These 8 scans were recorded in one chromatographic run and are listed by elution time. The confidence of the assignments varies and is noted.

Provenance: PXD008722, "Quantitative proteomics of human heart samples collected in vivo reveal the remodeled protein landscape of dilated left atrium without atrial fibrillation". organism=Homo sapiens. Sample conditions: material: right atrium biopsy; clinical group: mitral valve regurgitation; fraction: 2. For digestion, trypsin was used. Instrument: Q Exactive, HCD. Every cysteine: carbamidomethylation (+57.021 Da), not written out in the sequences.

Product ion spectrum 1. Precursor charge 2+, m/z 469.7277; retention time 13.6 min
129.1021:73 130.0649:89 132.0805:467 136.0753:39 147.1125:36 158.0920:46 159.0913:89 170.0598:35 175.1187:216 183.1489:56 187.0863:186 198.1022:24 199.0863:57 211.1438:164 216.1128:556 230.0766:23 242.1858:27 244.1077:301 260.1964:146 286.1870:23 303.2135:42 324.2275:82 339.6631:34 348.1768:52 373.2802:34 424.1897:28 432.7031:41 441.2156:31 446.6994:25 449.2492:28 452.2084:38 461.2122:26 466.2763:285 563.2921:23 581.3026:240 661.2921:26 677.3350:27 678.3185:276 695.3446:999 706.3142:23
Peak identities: none
Possible sequences: not identified

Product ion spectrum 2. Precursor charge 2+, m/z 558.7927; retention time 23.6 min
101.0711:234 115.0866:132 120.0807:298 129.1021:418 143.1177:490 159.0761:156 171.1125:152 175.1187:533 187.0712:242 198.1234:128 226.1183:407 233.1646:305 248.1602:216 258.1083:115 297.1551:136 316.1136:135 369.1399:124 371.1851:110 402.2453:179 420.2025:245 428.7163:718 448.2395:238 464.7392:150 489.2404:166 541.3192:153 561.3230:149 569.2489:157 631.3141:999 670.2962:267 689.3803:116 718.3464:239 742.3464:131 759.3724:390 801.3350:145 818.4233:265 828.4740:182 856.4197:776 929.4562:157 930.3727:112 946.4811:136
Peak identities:
- y6, 631.3141
- y8, 856.4197
- y8++, 428.7163
- y1, 175.1187
- internal-PQ, 226.1183
- y7, 759.3724
- a2, 233.1646
- imm. F, 120.0807
- y8-NH3++, 420.2025
- imm. Q, 101.0711
- y4, 489.2404
- internal-PQA, 297.1551
- y7-NH3, 742.3464
- internal-PQ-CO, 198.1234
- internal-QE, 258.1083
- y7-H2O++, 371.1851
Possible sequences:
- LFPQAAGQER - 0.90
Monoisotopic mass: 1115.5724 Da
Matched intensity: 55%

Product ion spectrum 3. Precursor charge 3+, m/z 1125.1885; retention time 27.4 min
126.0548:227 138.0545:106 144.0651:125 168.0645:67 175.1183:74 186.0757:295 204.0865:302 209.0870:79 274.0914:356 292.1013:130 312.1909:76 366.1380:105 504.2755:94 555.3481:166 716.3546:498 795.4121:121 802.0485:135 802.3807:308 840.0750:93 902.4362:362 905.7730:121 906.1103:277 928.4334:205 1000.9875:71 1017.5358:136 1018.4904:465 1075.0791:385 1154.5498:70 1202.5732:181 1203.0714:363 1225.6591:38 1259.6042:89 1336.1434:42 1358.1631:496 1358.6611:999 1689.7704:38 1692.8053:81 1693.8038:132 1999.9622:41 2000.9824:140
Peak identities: none
Possible sequences: not identified

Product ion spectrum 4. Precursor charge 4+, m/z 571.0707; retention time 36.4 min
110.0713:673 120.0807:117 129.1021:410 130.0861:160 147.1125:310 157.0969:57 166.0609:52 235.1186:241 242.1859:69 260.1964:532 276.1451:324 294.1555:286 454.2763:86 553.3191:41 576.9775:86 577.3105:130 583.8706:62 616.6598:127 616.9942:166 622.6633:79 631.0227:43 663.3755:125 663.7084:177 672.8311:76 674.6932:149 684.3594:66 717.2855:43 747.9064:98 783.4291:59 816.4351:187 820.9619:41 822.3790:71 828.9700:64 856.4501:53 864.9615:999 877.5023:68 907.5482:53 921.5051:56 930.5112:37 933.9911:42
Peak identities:
- imm. H, 110.0713
- y2, 260.1964
- a2, 129.1021
- b3-H2O, 276.1451
- y1, 147.1125
- b3, 294.1555
- internal-HP, 235.1186
- y17+++ M+1, 663.7084
- y1-NH3, 130.0861
- b18+++, 674.6932
- y17+++, 663.3755
- y2-H2O, 242.1859
- y15++, 877.5023
- y10++, 583.8706
- b2, 157.0969
- y16+++, 631.0227
- y14++, 820.9619
Possible sequences:
- GVHPHIVEMDRRPGIIVDLK - 0.90
Monoisotopic mass: 2280.2525 Da
Matched intensity: 57%
Another precursor seems to contribute: SPGVM(ox)DNPLVMHQLR (3+), giving y4 553.3191, y5 684.3594, b7 717.2855, y6 783.4291

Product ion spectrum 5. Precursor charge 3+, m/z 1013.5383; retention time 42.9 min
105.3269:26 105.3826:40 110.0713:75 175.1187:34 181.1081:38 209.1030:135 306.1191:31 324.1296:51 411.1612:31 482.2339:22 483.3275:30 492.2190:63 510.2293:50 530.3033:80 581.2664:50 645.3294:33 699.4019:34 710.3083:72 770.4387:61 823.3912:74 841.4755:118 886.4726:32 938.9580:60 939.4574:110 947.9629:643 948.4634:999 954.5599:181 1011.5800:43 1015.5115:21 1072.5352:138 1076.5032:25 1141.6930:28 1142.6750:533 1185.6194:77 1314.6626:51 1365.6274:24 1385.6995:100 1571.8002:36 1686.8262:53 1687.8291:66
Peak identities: none
Possible sequences: no peptide assigned

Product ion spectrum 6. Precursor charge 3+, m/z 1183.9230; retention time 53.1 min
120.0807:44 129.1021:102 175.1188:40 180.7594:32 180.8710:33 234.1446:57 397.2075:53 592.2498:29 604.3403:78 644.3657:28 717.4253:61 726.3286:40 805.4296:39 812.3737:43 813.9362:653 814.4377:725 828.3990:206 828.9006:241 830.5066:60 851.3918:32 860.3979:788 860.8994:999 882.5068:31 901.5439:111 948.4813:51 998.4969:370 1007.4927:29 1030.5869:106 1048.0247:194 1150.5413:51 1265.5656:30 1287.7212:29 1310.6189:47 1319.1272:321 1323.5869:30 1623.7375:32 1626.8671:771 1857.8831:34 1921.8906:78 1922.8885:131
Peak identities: none
Possible sequences: none found

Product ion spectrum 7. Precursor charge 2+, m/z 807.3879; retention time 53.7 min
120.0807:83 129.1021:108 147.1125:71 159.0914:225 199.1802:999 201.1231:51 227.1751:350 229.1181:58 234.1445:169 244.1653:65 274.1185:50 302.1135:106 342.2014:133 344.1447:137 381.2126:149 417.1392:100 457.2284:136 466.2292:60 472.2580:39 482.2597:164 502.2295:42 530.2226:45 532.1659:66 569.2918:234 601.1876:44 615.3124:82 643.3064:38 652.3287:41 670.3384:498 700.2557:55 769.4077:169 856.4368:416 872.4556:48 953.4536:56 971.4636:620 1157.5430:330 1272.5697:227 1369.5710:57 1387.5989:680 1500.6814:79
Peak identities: none
Possible sequences: unknown

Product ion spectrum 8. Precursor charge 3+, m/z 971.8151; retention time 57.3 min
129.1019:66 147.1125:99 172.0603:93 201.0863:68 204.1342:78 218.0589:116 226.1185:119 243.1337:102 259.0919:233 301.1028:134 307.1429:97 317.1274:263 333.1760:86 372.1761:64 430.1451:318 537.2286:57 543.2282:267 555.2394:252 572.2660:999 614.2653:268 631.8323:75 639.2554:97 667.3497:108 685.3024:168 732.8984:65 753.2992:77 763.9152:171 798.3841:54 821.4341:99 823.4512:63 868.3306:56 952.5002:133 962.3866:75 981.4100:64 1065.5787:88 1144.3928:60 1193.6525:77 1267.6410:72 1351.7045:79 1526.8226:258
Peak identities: none
Possible sequences: not identified